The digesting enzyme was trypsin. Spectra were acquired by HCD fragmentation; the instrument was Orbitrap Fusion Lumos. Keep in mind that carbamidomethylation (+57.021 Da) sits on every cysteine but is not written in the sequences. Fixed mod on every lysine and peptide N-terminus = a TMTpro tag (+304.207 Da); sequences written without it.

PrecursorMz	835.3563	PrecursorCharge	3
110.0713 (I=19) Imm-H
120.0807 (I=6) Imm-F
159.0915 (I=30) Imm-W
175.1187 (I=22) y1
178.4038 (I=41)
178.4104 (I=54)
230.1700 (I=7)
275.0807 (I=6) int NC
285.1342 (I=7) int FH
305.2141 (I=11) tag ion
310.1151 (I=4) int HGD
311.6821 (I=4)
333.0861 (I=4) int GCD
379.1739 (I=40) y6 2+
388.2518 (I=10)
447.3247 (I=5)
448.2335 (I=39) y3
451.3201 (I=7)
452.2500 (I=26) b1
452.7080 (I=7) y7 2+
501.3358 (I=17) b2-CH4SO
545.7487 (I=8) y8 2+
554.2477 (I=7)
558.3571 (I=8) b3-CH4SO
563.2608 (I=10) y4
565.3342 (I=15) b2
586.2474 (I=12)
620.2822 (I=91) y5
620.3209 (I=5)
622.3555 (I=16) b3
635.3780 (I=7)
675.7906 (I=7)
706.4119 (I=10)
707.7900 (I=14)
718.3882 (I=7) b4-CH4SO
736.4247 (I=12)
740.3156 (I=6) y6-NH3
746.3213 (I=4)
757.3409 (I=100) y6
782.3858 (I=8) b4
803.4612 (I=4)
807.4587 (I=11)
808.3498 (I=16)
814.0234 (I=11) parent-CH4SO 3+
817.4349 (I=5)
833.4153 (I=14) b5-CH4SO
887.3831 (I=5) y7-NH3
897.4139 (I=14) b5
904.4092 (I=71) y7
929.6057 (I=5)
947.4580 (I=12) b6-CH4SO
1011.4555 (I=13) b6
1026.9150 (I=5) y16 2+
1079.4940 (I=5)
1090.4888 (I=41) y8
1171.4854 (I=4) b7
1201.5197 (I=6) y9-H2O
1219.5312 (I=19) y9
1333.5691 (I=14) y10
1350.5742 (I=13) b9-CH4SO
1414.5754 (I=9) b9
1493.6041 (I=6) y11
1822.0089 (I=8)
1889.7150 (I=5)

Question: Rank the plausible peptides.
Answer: M(ox)IGCDNCNEWFHGDCIR
Estimated probability: 99%